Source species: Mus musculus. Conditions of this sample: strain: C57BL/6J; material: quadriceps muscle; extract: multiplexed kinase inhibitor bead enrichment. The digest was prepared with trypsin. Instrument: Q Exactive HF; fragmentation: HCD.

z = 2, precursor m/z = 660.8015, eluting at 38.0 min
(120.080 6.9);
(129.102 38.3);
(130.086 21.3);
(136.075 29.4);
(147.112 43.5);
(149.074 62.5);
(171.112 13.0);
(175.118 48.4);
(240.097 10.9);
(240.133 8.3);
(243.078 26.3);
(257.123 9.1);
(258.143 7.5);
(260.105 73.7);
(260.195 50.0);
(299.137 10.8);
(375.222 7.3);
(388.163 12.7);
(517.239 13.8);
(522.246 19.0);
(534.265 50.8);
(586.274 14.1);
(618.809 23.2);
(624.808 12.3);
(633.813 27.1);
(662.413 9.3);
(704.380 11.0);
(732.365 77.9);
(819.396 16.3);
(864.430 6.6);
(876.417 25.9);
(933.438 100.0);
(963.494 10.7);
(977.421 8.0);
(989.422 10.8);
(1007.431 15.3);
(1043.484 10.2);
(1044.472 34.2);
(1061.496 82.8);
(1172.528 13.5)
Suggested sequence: MQQGGSPTPFDR
Certainty: very strong
Calculated monoisotopic mass: 1319.5928 Da
Precursor error: -3.3 ppm
Explained intensity: 59%
Cleavages seen: 7 of 11
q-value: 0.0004
From protein: ATP-dependent 6-phosphofructokinase, muscle type (Pfkm, P47857)
Taxon: Mus musculus
Neutral mass: 1319.588 Da
Termini: one end was not made by the enzyme
Interpreted peaks: 120.080 -> imm(F) | 175.118 -> y1 | 243.078 -> b2-NH3 | 257.123 -> int QQ | 260.105 -> b2 | 388.163 -> b3 | 517.239 -> y4-NH3 | 522.246 -> y10-H2O++ | 534.265 -> y4 | 586.274 -> y11-H2O++ | 732.365 -> y6 | 819.396 -> y7 | 876.417 -> y8 | 933.438 -> y9 | 1043.484 -> y10-H2O | 1044.472 -> y10-NH3 | 1061.496 -> y10 | 1172.528 -> y11-NH3